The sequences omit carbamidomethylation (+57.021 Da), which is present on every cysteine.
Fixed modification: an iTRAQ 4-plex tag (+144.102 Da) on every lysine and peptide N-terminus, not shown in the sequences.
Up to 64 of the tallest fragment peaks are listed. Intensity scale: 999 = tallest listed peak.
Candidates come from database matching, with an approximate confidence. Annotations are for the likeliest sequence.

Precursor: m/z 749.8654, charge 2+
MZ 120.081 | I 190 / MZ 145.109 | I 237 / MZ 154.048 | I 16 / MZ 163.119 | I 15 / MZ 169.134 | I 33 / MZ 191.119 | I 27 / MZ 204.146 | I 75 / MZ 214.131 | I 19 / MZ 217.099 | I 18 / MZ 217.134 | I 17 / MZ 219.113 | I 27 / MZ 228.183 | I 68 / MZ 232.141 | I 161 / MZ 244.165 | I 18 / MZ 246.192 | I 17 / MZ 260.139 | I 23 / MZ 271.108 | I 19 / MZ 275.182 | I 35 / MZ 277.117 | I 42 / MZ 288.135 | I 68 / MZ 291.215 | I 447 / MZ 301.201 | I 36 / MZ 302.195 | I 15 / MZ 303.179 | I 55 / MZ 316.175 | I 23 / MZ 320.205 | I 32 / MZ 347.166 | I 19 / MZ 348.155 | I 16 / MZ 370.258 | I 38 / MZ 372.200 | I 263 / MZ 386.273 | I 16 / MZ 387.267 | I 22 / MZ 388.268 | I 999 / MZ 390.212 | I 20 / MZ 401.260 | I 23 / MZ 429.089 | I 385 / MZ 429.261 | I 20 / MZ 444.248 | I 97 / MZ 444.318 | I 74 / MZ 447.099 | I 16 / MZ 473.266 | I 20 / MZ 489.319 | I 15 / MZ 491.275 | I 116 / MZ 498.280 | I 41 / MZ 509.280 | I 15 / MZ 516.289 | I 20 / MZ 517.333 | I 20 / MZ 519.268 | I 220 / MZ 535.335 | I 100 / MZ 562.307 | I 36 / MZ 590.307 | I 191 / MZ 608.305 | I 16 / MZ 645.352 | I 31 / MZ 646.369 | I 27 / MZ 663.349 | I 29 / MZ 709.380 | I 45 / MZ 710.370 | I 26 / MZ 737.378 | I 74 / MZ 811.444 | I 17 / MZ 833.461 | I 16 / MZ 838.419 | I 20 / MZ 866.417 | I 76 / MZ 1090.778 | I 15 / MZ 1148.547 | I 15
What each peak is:
120.081	imm F
145.109	whole tag
191.119	internal FA-CO
204.146	a1
219.113	internal FA
232.141	b1
275.182	a2
277.117	internal FE
291.215	y1
303.179	b2
348.155	internal AFE
370.258	y2-H2O
372.200	b3-H3PO4
388.268	y2
519.268	b4-H3PO4
535.335	y3
590.307	b5-H3PO4
646.369	y4-H2O
737.378	b6-H3PO4
811.444	y5
866.417	b7-H3PO4
Best candidate: SAS[Phospho]FAFEFPK
Estimated probability: 0.99
Calculated monoisotopic mass: 1497.7149 Da
Precursor error: +0.9 ppm
Source protein: Inactive tyrosine-protein kinase PRAG1 (PRAG1, Q86YV5)
Location: 694-703
Organism: Homo sapiens
Neutral mass: 1497.716 Da

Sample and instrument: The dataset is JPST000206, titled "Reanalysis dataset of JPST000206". The biological source of the sample is Homo sapiens. Conditions of this sample: strain: HCT116; material: cells; extract: IMAC phosphopeptide enrichment; itraq mix: metastatic clone (116, 117) and non-metastatic parent clone (114, 115). Digested with trypsin. Note that the instrument was LTQ Orbitrap Velos.